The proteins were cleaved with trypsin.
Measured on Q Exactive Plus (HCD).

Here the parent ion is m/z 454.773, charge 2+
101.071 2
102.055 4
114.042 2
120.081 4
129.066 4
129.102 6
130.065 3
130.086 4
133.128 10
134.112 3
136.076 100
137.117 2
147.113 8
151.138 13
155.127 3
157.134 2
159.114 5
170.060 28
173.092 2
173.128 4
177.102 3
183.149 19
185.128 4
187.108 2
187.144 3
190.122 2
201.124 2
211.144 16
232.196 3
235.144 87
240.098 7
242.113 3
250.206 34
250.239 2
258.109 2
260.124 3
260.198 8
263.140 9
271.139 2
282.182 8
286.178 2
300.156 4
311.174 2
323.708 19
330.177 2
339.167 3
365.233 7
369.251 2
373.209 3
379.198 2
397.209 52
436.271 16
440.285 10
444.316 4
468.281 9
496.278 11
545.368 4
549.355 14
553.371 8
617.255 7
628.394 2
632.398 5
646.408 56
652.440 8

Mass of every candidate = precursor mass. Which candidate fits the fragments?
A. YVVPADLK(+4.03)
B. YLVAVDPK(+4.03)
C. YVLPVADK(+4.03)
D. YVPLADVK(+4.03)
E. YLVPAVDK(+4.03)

Option D: YVPLADVK(+4.03).

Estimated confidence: high, 99%
Labelled peaks: imm(Y) 136.076, a(2) 235.144, y(6) 646.408, PLAD internal 397.209, y(2) 250.206, PL-CO internal 183.149, y(6)++ 323.708, y(4) 436.271, PL internal 211.144, y(5) 549.355, y(1) 151.138, PLADV internal 496.278, y(1)-H2O 133.128, b(2) 263.140, PLA internal 282.182, y(3) 365.233, LA internal 185.128, LAD internal 300.156, y(1)-NH3 134.112, y(2)-H2O 232.196, y(6)-H2O 628.394, LA-CO internal 157.134